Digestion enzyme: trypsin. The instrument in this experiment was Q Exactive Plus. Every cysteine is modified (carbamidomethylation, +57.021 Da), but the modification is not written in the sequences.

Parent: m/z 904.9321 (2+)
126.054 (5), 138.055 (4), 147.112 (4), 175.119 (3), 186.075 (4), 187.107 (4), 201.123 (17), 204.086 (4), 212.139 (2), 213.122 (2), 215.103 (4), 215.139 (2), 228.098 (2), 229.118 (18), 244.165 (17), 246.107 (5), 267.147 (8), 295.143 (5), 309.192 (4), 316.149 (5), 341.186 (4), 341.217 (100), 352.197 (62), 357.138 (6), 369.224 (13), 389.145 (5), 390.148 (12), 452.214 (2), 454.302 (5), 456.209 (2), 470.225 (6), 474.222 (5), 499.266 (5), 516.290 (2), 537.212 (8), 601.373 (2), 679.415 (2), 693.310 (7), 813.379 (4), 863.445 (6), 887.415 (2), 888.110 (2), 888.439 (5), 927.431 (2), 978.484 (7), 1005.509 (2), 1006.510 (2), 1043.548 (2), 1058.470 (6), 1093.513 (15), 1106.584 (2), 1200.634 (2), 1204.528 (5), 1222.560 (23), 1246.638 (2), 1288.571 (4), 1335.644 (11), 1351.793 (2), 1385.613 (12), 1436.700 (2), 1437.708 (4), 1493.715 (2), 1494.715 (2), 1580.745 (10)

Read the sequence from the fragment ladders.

From precursor m/z 904.9321 and charge 2+, the neutral mass comes to 1807.850 Da.

Series: y; read from: C-terminus; start: water plus a proton (19.018):
y1 147.112: +128.094 = K
y2 244.165: +97.053 = P
y3 341.217: +97.052 = P
y4 454.302: +113.085 = L/I
y5 601.373: +147.071 = F
y ion 978.484: +377.111 = an open gap
y ion 1093.513: +115.029 = D
y ion 1222.560: +129.047 = E
y ion 1335.644: +113.084 = L/I
y ion 1436.700: +101.056 = T
y ion 1493.715: +57.015 = G
y ion 1580.745: +87.030 = S
Difference between MH+ and the last y ion: 228.11 = a gap that may be D + L/I, or E + V, or M + P (this step gives no order)

b ladder from the N-terminus, baseline proton = 1.007:
b2 229.118: +228.111 = a gap that may be D + L/I, or E + V, or M + P (this step gives no order)
b3 316.149: +87.031 = S
b5 474.222: +158.073 = a gap that may be A + S, or G + T (this step gives no order)

These singly charged ions give only part of the sequence: [228.111]SGTLED[377.111]FLPPK. Mass does not tell L from I, so L stands for either.

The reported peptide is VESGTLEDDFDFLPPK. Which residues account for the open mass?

- VE: calculated 228.111, observed 228.111
- DFD: calculated 377.122, observed 377.111
The whole peptide comes to 1807.852 Da, against 1807.850 measured.

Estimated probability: 0.99
Annotated peaks:
y1: 147.112
a2: 201.123
int. TL: 215.139
int. SGT-18: 228.098
b2: 229.118
y2: 244.165
int. SGT: 246.107
b3: 316.149
y3: 341.217
y4: 454.302
b5-18: 456.209
b5: 474.222
y5: 601.373
y8: 978.484
y9: 1093.513
y10: 1222.560
y11: 1335.644
y12: 1436.700
y13: 1493.715
y13 iso1: 1494.715
y14: 1580.745